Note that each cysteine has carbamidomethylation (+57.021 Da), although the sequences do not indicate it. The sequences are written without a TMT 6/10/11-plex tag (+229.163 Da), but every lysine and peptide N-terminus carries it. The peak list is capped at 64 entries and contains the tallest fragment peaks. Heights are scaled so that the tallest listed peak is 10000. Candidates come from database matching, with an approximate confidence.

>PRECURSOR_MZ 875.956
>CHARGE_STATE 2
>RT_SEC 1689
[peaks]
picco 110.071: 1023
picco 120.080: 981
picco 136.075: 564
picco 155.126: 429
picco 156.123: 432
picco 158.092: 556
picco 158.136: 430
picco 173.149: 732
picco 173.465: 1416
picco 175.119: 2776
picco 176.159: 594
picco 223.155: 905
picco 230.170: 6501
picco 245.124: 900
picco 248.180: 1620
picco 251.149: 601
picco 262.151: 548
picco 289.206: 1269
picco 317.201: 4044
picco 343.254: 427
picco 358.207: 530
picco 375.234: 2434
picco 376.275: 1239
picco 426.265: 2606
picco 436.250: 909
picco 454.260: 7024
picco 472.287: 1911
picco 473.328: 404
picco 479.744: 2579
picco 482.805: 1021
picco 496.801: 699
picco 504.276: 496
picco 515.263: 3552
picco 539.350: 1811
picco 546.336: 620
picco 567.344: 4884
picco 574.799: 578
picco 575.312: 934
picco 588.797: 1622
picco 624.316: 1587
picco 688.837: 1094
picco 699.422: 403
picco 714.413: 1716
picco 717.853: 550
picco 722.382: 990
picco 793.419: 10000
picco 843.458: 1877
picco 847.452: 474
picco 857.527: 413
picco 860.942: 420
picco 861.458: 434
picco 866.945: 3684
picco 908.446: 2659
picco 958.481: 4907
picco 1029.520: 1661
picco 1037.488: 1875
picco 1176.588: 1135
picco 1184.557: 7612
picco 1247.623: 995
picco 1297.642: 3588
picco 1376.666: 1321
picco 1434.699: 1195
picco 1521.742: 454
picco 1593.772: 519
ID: SHIFEDAFAEISR, 90%
Intensity explained: 86%
Bonds covered: 12 of 12
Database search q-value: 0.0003
Neutral mass: 1749.897 Da
Order taken from the database: none
Annotation:
ion	m/z
Imm-H	110.071
Imm-F	120.080
y1-NH3	158.092
y1	175.119
internal HI-CO	223.155
intact tag	230.170
y2-NH3	245.124
internal HI	251.149
y2	262.151
a1	289.206
b1	317.201
y3-NH3	358.207
y3	375.234
a2	426.265
b2-H2O	436.250
b2	454.260
b6^2	479.744
y4	504.276
b7^2	515.263
a3	539.350
b3	567.344
y5	575.312
b8^2	588.797
b9^2	624.316
b10^2	688.837
b4	714.413
y12^2	717.853
y6	722.382
y7	793.419
b5	843.458
prec-H2O^2	866.945
y8	908.446
b6	958.481
b7	1029.520
y9	1037.488
b8	1176.588
y10	1184.557
b9	1247.623
y11	1297.642
b10	1376.666
y12	1434.699

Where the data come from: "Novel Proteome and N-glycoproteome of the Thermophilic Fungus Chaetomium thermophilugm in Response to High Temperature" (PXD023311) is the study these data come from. The sample material stems from Thermochaetoides thermophila. Sample conditions: strain: CGMCC 3.17990; material: mycelium; medium: CCM medium; time: 3 days growth; temperature: 30, 50 and 55 °C mixed in one TMT set; fraction: 1. The proteins underwent trypsin digestion. Instrument: Q Exactive Plus; fragmentation: HCD.